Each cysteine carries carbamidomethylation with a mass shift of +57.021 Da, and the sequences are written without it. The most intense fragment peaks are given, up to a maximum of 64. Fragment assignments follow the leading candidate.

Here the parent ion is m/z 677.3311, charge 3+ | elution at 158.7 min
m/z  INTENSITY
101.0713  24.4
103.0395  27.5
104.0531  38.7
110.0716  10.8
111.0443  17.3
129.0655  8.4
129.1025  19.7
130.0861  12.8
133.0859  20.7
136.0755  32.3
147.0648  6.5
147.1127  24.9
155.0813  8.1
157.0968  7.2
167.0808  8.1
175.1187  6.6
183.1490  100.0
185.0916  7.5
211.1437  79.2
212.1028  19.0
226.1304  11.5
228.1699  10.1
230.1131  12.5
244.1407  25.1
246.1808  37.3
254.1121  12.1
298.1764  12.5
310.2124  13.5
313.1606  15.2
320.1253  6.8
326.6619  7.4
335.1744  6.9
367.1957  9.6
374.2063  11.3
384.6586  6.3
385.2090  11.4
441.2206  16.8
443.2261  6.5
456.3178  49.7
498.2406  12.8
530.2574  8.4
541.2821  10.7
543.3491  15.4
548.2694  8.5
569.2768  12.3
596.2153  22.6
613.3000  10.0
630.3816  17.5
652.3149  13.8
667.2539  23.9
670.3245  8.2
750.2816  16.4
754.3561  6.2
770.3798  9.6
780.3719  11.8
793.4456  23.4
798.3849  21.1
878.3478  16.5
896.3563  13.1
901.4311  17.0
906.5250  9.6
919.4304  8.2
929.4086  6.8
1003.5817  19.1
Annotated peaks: {"147.1127": "y1 +K", "246.1808": "y2 +V", "456.3178": "y4 +PI", "543.3491": "y5 +S", "630.3816": "y6 +S", "793.4456": "y7 +Y", "906.5250": "y8 +L", "1003.5817": "y9 +P", "244.1407": "b2 +RS", "596.2153": "b5 +S(+79.97)QG", "667.2539": "b6 +A", "384.6586": "b7++ +T", "896.3563": "b8 +Q", "129.1025": "y1-H2O", "130.0861": "y1-NH3", "228.1699": "y2-H2O", "226.1304": "b2-H2O", "313.1606": "b3-H3PO4", "441.2206": "b4-H3PO4", "498.2406": "b5-H3PO4", "569.2768": "b6-H3PO4", "670.3245": "b7-H3PO4", "798.3849": "b8-H3PO4", "878.3478": "b8-H2O", "129.0655": "GA internal", "157.0968": "SP-CO internal", "167.0808": "SP-H2O internal", "183.1490": "PL-CO internal", "185.0916": "SP internal", "211.1437": "PL internal", "212.1028": "TQ-H2O internal", "230.1131": "TQ internal", "298.1764": "SPI internal", "310.2124": "PIV internal", "374.2063": "PLY internal", "385.2090": "SSPI internal", "548.2694": "PLYSS internal", "101.0713": "imm(Q)", "104.0531": "imm(M)", "136.0755": "imm(Y)"}
Match: RSS(+79.97)QGATQMPLYSSPIVK
ID confidence: 70%
Also possible: RS(+79.97)SQGATQMPLYSSPIVK (30%)
The doubt is over which residue is modified.
Protein: Hormone-sensitive lipase (LIPE, Q05469); Residues: 949-966; Precursor neutral mass: 2028.971 Da

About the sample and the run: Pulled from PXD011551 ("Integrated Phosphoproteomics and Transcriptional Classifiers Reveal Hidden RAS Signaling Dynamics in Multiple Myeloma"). The sample derives from Homo sapiens. Conditions of this sample: health: multiple myeloma; strain: MM.1S; extract: phosphopeptide enrichment (Fe3+-IMAC). Protein cleavage by trypsin. The measurements used Q Exactive Plus as the mass spectrometer and HCD for fragmentation.